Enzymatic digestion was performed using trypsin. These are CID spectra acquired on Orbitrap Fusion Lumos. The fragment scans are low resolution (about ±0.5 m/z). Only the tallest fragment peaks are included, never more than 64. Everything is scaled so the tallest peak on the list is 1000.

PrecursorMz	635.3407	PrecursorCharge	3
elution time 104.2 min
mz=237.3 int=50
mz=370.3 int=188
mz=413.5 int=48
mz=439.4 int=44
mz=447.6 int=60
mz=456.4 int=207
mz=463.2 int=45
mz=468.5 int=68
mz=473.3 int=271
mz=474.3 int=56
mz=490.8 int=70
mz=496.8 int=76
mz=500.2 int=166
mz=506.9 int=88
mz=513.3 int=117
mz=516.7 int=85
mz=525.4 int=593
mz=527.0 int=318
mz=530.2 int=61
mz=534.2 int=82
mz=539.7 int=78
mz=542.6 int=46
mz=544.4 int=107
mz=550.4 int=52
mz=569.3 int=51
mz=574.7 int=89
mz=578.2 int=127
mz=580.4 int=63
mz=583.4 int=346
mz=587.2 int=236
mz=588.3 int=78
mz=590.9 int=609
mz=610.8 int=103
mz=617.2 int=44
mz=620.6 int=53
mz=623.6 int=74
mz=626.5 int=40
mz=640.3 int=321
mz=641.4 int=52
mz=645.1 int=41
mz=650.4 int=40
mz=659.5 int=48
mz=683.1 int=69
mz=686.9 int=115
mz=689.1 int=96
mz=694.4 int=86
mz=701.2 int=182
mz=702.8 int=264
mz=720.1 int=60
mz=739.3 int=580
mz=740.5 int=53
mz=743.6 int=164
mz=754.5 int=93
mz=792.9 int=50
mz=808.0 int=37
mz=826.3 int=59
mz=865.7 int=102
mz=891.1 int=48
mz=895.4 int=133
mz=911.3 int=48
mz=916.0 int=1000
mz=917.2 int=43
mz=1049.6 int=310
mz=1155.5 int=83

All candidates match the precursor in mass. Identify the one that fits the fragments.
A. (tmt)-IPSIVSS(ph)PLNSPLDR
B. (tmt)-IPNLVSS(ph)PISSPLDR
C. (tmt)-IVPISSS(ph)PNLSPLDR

Answer A: (tmt)-IPSIVSS(ph)PLNSPLDR.

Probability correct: 0.98
Assignments:
500.2  y4
587.2  y5
701.2  y6
911.3  y8
456.4  y8²⁺
539.7  y9²⁺
583.4  y10²⁺
640.3  b4
739.3  b5
370.3  b5²⁺
826.3  b6
659.5  b10²⁺
808.0  b13²⁺
865.7  b14²⁺
490.8  y9-H3PO4²⁺
534.2  y10-H3PO4²⁺
895.4  b7-H3PO4
496.8  b8-H3PO4²⁺
610.8  b10-H3PO4²⁺
650.4  b10-H2O²⁺
574.7  y10-NH3²⁺ or y10-H2O²⁺
702.8  b11²⁺ or b12-H3PO4²⁺
588.3  y5 M+1
641.4  b4 M+1
740.5  b5 M+1